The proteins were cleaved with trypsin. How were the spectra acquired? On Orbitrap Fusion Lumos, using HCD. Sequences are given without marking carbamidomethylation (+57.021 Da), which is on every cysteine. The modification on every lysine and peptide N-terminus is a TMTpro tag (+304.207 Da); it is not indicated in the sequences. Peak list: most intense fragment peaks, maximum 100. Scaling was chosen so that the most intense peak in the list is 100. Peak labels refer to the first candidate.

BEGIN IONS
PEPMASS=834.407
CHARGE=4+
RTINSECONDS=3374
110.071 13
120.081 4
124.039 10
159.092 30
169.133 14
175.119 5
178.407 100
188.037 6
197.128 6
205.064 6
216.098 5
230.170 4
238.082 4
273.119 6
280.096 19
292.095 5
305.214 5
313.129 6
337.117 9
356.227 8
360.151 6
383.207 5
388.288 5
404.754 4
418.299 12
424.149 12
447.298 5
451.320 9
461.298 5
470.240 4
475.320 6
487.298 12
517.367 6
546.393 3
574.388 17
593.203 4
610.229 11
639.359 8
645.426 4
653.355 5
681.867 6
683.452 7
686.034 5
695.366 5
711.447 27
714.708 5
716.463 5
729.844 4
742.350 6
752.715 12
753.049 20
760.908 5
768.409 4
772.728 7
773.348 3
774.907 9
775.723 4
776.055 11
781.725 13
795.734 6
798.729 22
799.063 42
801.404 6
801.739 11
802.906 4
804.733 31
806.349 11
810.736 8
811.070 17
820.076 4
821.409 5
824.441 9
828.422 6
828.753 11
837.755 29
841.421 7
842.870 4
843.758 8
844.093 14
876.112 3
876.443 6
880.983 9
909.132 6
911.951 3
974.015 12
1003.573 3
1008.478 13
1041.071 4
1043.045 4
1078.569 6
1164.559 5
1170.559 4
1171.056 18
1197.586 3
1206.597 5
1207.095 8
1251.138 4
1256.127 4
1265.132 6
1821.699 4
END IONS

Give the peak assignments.
110.07 = imm. H, 159.09 = imm. W, 216.10 = y2-CH4SO, 273.12 = y3-CH4SO, 280.10 = y2, 292.10 = internal SGM(+15.99), 305.21 = cleaved tag, 337.12 = y3, 356.23 = b4(2+), 360.15 = y4-CH4SO, 383.21 = internal PVW, 404.75 = b5(2+), 418.30 = b1, 424.15 = y4, 461.30 = b6(2+), 470.24 = internal PVWS, 475.32 = b2, 546.39 = a3, 574.39 = b3, 593.20 = y5-NH3, 610.23 = y5, 653.36 = b9(2+), 681.87 = b10(2+), 683.45 = a4, 695.37 = b16(3+), 711.45 = b4, 742.35 = y7-CH4SO, 752.72 = b18(3+), 753.05 = b18(3+)+i, 774.91 = b11(2+), 781.73 = b19(3+), 806.35 = y7, 810.74 = b20(3+), 811.07 = b20(3+)+i, 824.44 = b12(2+), 841.42 = y8-CH4SO, 843.76 = b21(3+), 844.09 = b21(3+)+i, 876.11 = b22(3+), 876.44 = b22(3+)+i, 880.98 = b13(2+), 909.13 = b23(3+), 974.02 = b15(2+), 1206.60 = b20-H2O(2+), 1207.10 = b20-H2O(2+)+i, 1256.13 = b21-H2O(2+), 1265.13 = b21(2+)

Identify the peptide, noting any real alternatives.
LGVHPLSCHGWVLGEHGDSSVPVWSGM(+15.99)N - confident